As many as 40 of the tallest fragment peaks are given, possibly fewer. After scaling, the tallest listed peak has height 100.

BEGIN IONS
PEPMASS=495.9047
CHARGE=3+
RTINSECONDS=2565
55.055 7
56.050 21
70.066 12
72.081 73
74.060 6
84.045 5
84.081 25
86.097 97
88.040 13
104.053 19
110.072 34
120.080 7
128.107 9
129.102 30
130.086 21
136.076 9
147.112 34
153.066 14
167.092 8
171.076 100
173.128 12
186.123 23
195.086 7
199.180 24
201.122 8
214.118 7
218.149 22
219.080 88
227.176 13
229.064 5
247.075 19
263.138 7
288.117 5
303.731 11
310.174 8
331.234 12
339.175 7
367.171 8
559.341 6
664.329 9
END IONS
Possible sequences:
- DMATGHQADLDLAK, probability 0.90
Mods: none; Molecular formula: C61H100N18O23S; Calculated mass: 1484.6929 Da; Mass error: -0.5 ppm; Bond coverage: 5 of 13; Measured neutral mass: 1484.692 Da; Order taken from the database: D1-M2, A3-D9, L10-D11
Explained peaks:
- Imm-L/I, 86.097
- a_2, 219.080
- y_1, 147.112
- Imm-H, 110.072
- y_1-H2O, 129.102
- Imm-K-NH3, 84.081
- y_2, 218.149
- y_1-NH3, 130.086
- b_2, 247.075
- Imm-M, 104.053
- a_1, 88.040
- y_3, 331.234
- int(ATGH), 367.171
- int(GH-CO), 167.092
- y_2-NH3, 201.122
- int(GH), 195.086
- y_1²⁺, 74.060
- y_5, 559.341
- Imm-Q-NH3, 84.045
- b_2-H2O, 229.064

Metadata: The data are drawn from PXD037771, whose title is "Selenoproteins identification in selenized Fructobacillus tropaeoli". organism=Fructobacillus tropaeoli. Recorded for this sample: strain: CRL 2034; material: cell-free extract; medium: MRSf; time: 24 h growth; extract: size-exclusion chromatography selenium peak fraction, trypsin digest. The proteins had been digested by trypsin. The measurements used Q Exactive HF as the mass spectrometer and HCD for fragmentation.